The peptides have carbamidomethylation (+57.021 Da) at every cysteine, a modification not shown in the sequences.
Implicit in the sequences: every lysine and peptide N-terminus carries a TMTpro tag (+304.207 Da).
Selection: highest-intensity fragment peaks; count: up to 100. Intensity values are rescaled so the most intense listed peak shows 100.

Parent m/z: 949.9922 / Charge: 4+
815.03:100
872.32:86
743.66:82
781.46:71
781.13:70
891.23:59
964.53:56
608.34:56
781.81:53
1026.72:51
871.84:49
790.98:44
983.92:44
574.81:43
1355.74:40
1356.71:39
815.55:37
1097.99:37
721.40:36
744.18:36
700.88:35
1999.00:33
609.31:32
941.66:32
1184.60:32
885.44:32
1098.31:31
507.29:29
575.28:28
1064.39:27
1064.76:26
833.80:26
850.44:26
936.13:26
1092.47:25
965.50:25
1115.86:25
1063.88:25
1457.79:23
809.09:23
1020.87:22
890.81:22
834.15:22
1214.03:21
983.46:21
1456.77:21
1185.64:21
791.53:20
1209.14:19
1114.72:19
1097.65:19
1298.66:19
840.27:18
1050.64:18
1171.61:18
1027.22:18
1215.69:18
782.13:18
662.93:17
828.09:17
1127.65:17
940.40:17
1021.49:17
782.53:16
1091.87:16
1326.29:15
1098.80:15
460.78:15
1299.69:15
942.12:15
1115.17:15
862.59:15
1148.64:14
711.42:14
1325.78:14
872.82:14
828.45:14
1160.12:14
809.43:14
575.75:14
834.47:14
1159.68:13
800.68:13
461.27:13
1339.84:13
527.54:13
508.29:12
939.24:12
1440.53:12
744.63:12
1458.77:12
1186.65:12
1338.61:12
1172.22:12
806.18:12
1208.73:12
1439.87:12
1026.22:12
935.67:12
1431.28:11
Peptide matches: {"RPSCDIDKPPPNIELTGNGYNELTGQFR": "99%"}
PTMs: only the fixed ones; Elemental formula: C153[13C]14H264N42[15N]4O52S; Calculated mass: 3795.9500 Da; Matched intensity: 40%; Bonds covered: 14 of 27
Assignments:
815.03,b16+++
743.66,b14+++
781.46,b15+++
891.23,b19+++
964.53,y8+
608.34,y5+
871.84,b18+++
790.98,b8++
574.81,b7++
1355.74,y12+
1356.71,y12+ iso1
1097.99,b24+++
721.40,y6+
1184.60,y10+
507.29,y4+
850.44,y7+
965.50,y8+ iso1
1457.79,y13+ iso1
834.15,b17+++
1456.77,y13+
1185.64,y10+ iso1
1114.72,b14++
1298.66,y11+
1127.65,y9+
460.78,b5++
1299.69,y11+ iso1
1148.64,b7+
508.29,y4+ iso1
1338.61,y12-NH3+

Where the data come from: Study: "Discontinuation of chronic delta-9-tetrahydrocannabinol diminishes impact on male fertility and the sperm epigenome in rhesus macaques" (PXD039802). The sample comes from Macaca mulatta. Digestion protease: trypsin. Instrument | Orbitrap Fusion. Expect fragment mass errors of up to 0.5 m/z.